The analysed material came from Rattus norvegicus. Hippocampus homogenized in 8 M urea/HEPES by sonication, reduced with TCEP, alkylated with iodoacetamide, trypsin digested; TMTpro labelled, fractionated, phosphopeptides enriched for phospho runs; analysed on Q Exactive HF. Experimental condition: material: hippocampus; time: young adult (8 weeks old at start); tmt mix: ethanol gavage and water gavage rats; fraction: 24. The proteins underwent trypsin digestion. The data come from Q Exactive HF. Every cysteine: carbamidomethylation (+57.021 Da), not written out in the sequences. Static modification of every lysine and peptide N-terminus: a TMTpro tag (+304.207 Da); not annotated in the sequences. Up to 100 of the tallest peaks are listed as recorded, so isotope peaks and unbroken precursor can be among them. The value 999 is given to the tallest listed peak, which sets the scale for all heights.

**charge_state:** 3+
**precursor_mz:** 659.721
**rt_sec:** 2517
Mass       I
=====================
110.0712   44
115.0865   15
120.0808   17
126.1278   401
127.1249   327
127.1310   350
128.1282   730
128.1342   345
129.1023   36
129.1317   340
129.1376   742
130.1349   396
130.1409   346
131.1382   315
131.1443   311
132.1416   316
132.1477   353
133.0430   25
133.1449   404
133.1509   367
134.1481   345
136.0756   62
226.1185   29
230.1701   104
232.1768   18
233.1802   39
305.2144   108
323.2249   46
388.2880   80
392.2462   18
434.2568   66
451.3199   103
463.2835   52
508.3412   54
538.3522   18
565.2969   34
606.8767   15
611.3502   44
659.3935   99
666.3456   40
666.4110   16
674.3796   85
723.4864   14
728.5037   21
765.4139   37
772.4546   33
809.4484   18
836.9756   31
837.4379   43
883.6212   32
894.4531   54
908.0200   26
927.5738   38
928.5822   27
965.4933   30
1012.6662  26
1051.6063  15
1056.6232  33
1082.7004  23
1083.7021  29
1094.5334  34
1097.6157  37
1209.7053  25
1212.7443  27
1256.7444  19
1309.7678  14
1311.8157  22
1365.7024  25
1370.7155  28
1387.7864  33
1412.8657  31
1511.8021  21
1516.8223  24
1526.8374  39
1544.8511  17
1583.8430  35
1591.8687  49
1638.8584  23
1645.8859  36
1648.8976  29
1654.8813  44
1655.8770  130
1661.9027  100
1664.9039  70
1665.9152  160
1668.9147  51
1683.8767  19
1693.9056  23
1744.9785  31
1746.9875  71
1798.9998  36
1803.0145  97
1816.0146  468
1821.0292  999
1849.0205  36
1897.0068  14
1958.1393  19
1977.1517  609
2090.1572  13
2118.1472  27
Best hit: EMTVEAEKK, probable, 90%
Intensity explained: 66%
Protein's organism: Rattus norvegicus
Interpreted peaks:
y(1): 451.3199
y(2): 883.6212
y(3): 1012.6662
y(4): 1083.7021
y(5): 1212.7443
y(5)^2: 606.8767
y(6): 1311.8157
y(7): 1412.8657
y(8)^2: 772.4546
b(1): 434.2568
b(2): 565.2969
b(3): 666.3456
b(4): 765.4139
b(5): 894.4531
b(6): 965.4933
b(7): 1094.5334
b(8): 1526.8374
precursor: 1977.1517
intact tag: 305.2144
reporter: 126.1278
reporter: 127.1249
reporter: 127.1310
reporter: 128.1282
reporter: 128.1342
reporter: 129.1317
reporter: 129.1376
reporter: 130.1349
reporter: 130.1409
reporter: 131.1382
reporter: 131.1443
reporter: 132.1416
reporter: 132.1477
reporter: 133.1449
reporter: 133.1509
reporter: 134.1481